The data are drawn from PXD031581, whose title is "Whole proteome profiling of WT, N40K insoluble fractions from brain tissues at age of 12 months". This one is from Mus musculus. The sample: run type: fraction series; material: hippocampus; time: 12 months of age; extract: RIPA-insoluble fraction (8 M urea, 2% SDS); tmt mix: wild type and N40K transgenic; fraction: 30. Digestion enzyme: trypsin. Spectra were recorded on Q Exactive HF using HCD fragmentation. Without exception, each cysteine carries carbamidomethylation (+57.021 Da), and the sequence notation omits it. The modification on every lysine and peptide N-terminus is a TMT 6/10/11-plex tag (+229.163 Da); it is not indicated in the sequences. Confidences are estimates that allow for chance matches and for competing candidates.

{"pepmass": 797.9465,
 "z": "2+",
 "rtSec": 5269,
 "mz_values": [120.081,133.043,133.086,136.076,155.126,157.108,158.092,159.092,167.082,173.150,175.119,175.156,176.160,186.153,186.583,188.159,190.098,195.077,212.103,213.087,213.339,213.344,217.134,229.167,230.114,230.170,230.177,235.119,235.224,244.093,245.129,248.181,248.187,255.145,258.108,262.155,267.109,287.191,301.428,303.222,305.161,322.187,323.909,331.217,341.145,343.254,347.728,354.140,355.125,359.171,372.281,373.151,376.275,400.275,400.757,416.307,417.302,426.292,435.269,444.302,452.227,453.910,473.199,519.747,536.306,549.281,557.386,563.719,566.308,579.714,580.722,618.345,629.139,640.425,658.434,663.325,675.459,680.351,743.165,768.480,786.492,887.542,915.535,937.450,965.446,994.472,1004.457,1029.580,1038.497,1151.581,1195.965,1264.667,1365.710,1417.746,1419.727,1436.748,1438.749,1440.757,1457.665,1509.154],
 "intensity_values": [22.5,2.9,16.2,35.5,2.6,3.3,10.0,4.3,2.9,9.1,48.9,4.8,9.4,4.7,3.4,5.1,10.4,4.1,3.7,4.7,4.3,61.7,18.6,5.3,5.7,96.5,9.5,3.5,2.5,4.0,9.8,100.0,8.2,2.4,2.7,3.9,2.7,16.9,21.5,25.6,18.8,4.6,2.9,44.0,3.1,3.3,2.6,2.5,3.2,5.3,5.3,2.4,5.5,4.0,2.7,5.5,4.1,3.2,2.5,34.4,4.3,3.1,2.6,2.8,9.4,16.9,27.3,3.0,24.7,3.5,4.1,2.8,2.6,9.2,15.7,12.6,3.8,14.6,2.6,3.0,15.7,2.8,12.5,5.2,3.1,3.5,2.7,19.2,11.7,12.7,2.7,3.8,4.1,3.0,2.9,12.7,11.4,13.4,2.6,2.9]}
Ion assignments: 175.119 is y1; 322.187 is y2; 566.308 is y4; 680.351 is y5; 937.450 is y7; 1038.497 is y8; 1151.581 is y9; 1264.667 is y10; 331.217 is b1; 444.302 is b2; 557.386 is b3; 658.434 is b4; 786.492 is b5; 915.535 is b6; 1029.580 is b7; 157.108 is y1-H2O; 158.092 is y1-NH3; 305.161 is y2-NH3; 452.227 is y3-NH3; 549.281 is y4-NH3; 663.325 is y5-NH3; 426.292 is b2-H2O; 640.425 is b4-H2O; 768.480 is b5-H2O; 303.222 is a1; 416.307 is a2; 887.542 is a6; 341.145 is ENP internal; 359.171 is NPF internal; 473.199 is TQEN internal; 120.081 is imm(F); 230.170 is tag ion
Top hit: TLLTQENPFFR (99%)
PTMs: only the fixed ones
Calculated mass: 1593.8718 Da
Precursor mass error: +4.2 ppm
Intensity explained: 50%
Bond coverage: 9 of 10
Taxon: Mus musculus
Precursor neutral mass: 1593.878 Da